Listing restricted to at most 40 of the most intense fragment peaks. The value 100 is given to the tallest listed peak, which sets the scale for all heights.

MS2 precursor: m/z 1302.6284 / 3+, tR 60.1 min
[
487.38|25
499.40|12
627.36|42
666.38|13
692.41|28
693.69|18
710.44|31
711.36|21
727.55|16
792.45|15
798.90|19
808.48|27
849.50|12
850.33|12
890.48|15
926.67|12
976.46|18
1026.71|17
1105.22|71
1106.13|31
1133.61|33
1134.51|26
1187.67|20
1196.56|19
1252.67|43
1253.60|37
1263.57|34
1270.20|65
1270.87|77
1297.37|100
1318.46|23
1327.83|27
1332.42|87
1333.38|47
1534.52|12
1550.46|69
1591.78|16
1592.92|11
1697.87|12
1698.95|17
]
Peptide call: NSPVTKT(ph)PPRDLPTIPGVTSPSSDEPPMEASQSHLR
Confidence: 55%
Competing matches: NS(ph)PVTKTPPRDLPTIPGVTSPSSDEPPMEASQSHLR - 20%
The doubt is over which residue is modified.
Neutral mass: 3904.863 Da
Peak annotations (best match): 1105.22 y21++ | 1270.20 prec-H3PO4+++ | 1252.67 y11 | 627.36 b6 | 1253.60 y11 isotope | 1263.57 b24++ | 710.44 b7-H3PO4 | 808.48 b7 | 1327.83 b25++ | 693.69 b13-H3PO4++ | 976.46 b18++ | 1026.71 b19++ | 727.55 y6 | 792.45 y14++ | 1697.87 b15 or b32++ | 926.67 b17++ | 499.40 b5

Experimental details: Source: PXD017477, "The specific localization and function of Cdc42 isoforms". Species: Homo sapiens. Experimental condition: strain: HEK; material: cell lysate; extract: GFP-Trap immunoprecipitation, on-bead trypsin/LysC digest; time: 2 days after transfection. Cleaved with trypsin. These are HCD spectra acquired on Orbitrap Fusion. Fragment m/z values are accurate only to about 0.5.